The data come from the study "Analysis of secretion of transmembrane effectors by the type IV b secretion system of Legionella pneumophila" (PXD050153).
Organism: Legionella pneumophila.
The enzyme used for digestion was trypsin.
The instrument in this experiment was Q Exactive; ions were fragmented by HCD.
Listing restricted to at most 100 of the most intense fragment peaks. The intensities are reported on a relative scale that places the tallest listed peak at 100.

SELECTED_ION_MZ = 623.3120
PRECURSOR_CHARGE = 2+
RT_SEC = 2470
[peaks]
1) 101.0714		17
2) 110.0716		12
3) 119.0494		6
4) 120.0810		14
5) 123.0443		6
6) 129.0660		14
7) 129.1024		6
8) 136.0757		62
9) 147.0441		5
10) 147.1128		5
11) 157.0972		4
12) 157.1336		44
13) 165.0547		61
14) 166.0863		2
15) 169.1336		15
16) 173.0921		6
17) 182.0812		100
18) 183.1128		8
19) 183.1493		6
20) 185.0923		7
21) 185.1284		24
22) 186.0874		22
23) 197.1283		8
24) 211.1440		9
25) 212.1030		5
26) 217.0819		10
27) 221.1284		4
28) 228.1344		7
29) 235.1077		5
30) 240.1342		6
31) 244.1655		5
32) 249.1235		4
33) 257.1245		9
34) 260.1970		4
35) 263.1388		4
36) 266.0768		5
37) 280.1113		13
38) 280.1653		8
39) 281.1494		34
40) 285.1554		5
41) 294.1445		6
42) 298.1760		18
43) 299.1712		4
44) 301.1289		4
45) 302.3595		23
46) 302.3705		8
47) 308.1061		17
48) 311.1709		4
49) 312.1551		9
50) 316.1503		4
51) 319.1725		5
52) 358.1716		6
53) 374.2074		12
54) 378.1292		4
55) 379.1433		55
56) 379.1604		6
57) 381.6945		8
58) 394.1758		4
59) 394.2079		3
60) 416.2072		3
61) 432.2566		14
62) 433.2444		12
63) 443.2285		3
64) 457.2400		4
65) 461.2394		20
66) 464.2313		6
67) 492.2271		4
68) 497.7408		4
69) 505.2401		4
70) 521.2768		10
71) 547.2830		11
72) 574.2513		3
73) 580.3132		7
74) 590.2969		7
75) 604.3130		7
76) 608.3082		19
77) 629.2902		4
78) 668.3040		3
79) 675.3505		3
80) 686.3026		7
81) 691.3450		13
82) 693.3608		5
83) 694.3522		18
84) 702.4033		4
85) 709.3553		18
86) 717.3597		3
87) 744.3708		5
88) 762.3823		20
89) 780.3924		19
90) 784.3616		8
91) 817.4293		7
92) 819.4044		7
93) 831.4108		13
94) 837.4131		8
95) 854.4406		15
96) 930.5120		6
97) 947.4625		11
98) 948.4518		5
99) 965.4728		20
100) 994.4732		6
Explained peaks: y1 (182.0812); imm. Y (136.0757); y2 (281.1494); b7-H2O (762.3823); b9 (965.4728); b4 (461.2394); b5 (608.3082); b7 (780.3924); b3 (298.1760); b6 (709.3553); imm. Q (101.0714); imm. F (120.0810); b6-H2O (691.3450); PLY internal (374.2074); a4 (433.2444); b9-H2O (947.4625); PLYF internal (521.2768); AGQ internal (257.1245); b8 (837.4131); b3-H2O (280.1653); b8-H2O (819.4044); b2 (185.0923); b5-H2O (590.2969); a5 (580.3132); TAGQ internal (358.1716); y8 (948.4518); GQV internal (285.1554); PLYFTA internal (693.3608); y2-H2O (263.1388); a2 (157.0972); b4-H2O (443.2285)
Putative IDs:
1. SPLYFTAGQVY (0.99)
Elemental formula: C60H84N12O17 | Monoisotopic mass: 1244.6077 Da | Error: +1.4 ppm | Explained intensity: 44% | Bonds covered: 9 of 10 | Protein: UPF0422 protein lpg2959 (lpg2959, Q5ZRC3) | Residues: 261-271 | Organism: Legionella pneumophila | Measured neutral mass: 1244.609 Da | Specificity: one end was not made by the enzyme